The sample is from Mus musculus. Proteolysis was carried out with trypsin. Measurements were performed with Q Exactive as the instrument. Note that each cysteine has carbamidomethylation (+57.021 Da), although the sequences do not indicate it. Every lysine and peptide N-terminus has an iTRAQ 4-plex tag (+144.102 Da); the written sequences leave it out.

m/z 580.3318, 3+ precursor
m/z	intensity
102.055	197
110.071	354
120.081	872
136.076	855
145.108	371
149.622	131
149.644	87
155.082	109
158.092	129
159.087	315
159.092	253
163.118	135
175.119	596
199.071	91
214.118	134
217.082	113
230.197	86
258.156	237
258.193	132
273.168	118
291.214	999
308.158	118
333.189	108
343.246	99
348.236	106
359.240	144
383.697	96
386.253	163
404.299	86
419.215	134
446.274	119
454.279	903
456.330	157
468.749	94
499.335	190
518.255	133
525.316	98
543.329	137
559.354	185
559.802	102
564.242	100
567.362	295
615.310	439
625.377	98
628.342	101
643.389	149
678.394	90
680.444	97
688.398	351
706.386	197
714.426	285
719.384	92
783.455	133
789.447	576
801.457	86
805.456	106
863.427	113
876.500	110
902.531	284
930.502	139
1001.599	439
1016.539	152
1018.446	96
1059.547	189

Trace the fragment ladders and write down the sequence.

Precursor at m/z 580.3318 and 3+, hence neutral mass 1737.974 Da.

The y series goes from the C-terminus, and its starting value is water plus a proton (19.018):
y1 291.214: +272.196 = K(+144.10)
y2 454.279: +163.065 = Y
y3 567.362: +113.083 = L/I
y4 680.444: +113.082 = L/I
The last y ion falls 1058.54 short of MH+, which corresponds to an unresolved gap

b series read N-terminus first; origin at a proton (1.007):
b1 273.168: +272.161 = Q with the terminal +144.10
b2 386.253: +113.085 = L/I
b3 499.335: +113.082 = L/I
b5 643.389: +144.054 = a gap that could be G + S
b6 714.426: +71.037 = A
b7 801.457: +87.031 = S
b8 930.502: +129.045 = E
b9 1059.547: +129.045 = E

These singly charged ions give only part of the sequence: QLL<144.054>ASEELLYK. Each L may be isoleucine.

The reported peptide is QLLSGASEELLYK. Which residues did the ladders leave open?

SG weighs 144.053, for the gap of 144.054.
The whole peptide comes to 1737.976 Da, against 1737.974 measured.

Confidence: very high
Peak assignments: 291.214 = y1 +K, 454.279 = y2 +Y, 567.362 = y3 +L, 680.444 = y4 +L, 273.168 = b1 +Q, 386.253 = b2 +L, 499.335 = b3 +L, 643.389 = b5 +SG, 714.426 = b6 +A, 801.457 = b7 +S, 930.502 = b8 +E, 1059.547 = b9 +E, 625.377 = b5-H2O, 783.455 = b7-H2O, 102.055 = imm(E), 136.076 = imm(Y), 145.108 = whole tag